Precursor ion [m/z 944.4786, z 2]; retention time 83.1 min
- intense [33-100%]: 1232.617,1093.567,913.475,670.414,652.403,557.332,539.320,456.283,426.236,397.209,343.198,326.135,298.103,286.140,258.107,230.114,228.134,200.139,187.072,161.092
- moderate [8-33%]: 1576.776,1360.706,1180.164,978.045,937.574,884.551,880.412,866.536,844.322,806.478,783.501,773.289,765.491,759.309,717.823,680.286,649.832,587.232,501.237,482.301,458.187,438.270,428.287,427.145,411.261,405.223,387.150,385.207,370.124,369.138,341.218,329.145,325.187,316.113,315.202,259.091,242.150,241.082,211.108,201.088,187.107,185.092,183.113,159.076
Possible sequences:
- TGALITLLTAAQEEEGEAA, 0.99
Modified residues: none; Formula: C80H134N20O32; Calculated mass: 1886.9473 Da; Share of listed intensity explained: 51%; Neutral mass: 1886.943 Da; Cleavage: one end was not made by the enzyme
Assigned peaks: 159.076 b2, 161.092 y2, 230.114 b3, 242.150 internal-GAL, 258.107 internal-GEA, 298.103 internal-EEG-18, 315.202 a4, 316.113 internal-EEG, 325.187 b4-18, 329.145 y4-18, 343.198 b4, 369.138 internal-QEE-18, 387.150 internal-QEE, 428.287 a5, 438.270 b5-18, 456.283 b5, 458.187 y5-18, 539.320 b6-18, 557.332 b6, 587.232 y6-18, 652.403 b7-18, 670.414 b7, 765.491 b8-18, 783.501 b8, 844.322 y8-18, 866.536 b9-18, 884.551 b9, 937.574 b10-18

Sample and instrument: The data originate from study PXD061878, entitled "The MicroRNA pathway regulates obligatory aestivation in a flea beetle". Origin (species): Psylliodes chrysocephalus. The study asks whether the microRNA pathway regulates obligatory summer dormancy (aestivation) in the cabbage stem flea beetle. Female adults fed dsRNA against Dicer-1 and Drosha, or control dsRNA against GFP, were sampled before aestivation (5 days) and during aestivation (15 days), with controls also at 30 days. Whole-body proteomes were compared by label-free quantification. Sample conditions: material: whole body, adult females (pool of 4). The peptides come from proteins digested with trypsin. Mass spectrometer: Q Exactive. Fragmentation method: HCD.